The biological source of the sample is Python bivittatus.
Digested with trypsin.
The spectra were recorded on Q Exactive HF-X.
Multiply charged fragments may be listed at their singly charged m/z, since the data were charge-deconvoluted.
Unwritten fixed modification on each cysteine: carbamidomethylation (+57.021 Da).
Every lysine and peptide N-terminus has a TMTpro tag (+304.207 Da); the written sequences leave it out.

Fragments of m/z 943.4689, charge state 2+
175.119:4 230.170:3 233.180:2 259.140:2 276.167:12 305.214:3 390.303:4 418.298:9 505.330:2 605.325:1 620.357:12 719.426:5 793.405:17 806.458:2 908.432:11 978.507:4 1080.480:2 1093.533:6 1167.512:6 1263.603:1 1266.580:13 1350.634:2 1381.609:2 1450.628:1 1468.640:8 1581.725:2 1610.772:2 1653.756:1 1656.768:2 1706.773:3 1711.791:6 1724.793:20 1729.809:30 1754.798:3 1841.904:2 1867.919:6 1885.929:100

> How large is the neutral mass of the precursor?
1884.923 Da, i.e. (m/z − 1.00728) × 2.

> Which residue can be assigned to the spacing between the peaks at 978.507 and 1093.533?
The observed gap, 115.026, agrees with the residue mass of aspartate (D), 115.027.

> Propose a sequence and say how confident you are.
1. LSDVSGDDSTSLETR, probability 0.99

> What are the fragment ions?
| m/z | ion |
|---|---|
| 175.119 | y1 |
| 276.167 | y2 |
| 605.325 | y5 |
| 793.405 | y7 |
| 908.432 | y8 |
| 1080.480 | y10 |
| 1167.512 | y11 |
| 1266.580 | y12 |
| 1381.609 | y13 |
| 1468.640 | y14 |
| 418.298 | b1 |
| 505.330 | b2 |
| 620.357 | b3 |
| 719.426 | b4 |
| 806.458 | b5 |
| 978.507 | b7 |
| 1093.533 | b8 |
| 1610.772 | b13 |
| 259.140 | y2-NH3 |
| 1450.628 | y14-H2O |
| 1263.603 | b10-H2O |
| 1350.634 | b11-H2O |
| 390.303 | a1 |
| 1885.929 | prec |
| 305.214 | whole tag |

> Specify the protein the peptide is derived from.
Annexin (ANXA6, A0A9F2NVL4), residues 327 to 341.

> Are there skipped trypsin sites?
None present.

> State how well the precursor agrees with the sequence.
The theoretical m/z is 943.4691, which gives an error of -0.3 ppm.